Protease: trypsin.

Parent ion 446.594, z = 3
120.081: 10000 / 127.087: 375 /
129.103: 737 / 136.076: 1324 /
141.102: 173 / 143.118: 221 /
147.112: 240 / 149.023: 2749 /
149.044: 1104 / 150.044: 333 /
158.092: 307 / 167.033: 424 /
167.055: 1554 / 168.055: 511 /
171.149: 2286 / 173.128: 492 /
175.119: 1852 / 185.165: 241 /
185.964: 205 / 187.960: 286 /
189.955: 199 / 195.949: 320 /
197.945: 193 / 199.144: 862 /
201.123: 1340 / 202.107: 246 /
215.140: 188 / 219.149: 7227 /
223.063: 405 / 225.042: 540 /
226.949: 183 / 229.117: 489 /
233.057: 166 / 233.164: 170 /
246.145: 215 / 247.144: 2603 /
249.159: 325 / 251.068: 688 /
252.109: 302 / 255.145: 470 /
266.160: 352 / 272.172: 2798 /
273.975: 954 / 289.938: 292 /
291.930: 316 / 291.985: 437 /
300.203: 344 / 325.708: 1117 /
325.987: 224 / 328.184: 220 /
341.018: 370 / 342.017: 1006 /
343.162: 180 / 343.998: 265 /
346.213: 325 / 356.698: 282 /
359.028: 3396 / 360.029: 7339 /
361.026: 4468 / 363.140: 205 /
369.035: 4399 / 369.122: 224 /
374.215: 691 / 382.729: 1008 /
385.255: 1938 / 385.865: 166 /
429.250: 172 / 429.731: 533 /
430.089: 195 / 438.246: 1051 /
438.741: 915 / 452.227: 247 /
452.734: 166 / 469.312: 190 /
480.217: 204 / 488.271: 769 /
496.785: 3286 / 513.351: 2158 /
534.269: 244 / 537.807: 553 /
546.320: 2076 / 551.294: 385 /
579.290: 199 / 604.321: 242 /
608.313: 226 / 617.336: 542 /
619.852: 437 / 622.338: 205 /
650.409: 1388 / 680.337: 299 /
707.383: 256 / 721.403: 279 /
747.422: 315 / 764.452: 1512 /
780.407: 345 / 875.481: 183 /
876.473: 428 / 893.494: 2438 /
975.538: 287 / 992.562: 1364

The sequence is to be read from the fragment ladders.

A precursor at m/z 446.594 with charge 3+ means a neutral mass of 1336.760 Da.

y ions: C-terminus first, starting mass water plus a proton (19.018):
y1 175.119: +156.101 = R
y2 272.172: +97.053 = P
y3 385.255: +113.083 = L/I
y4 513.351: +128.096 = K
y5 650.409: +137.058 = H
y6 764.452: +114.043 = N
y7 893.494: +129.042 = E
y8 992.562: +99.068 = V
What is left from the last y ion to MH+: 345.21 = a gap that this step does not resolve

The b-ion series, read from the N-terminus, with a start of 1.007 (one proton):
b2 247.144: +246.137 = possibly F + V (order not shown)
b3 346.213: +99.069 = V

Together the steps give <gap 246.137>VVENHKLPR, with each open stretch written as its mass. Leu and Ile weigh the same, so both are written L.

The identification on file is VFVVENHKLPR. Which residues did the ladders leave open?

246.137: VF, 246.137 by calculation
Its calculated mass is 1336.762 Da, and the precursor gives 1336.760.

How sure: 99%
What each peak is: 120.081 immonium F, 158.092 y1-NH3, 171.149 VV-CO internal, 175.119 y1, 199.144 VV internal, 201.123 VE-CO internal, 219.149 a2, 229.117 VE internal, 247.144 b2, 252.109 NH internal, 255.145 y2-NH3, 266.160 HK internal, 272.172 y2, 325.708 y5++, 328.184 VVE internal, 343.162 VEN internal, 346.213 b3, 374.215 y6-NH3++, 382.729 y6++, 385.255 y3, 438.246 y7-H2O++, 438.741 y7-NH3++, 480.217 VENH internal, 488.271 y8-NH3++, 496.785 y8++, 513.351 y4, 537.807 y9-NH3++, 546.320 y9++, 619.852 y10++, 650.409 y5, 747.422 y6-NH3, 764.452 y6, 875.481 y7-H2O, 876.473 y7-NH3, 893.494 y7, 975.538 y8-NH3, 992.562 y8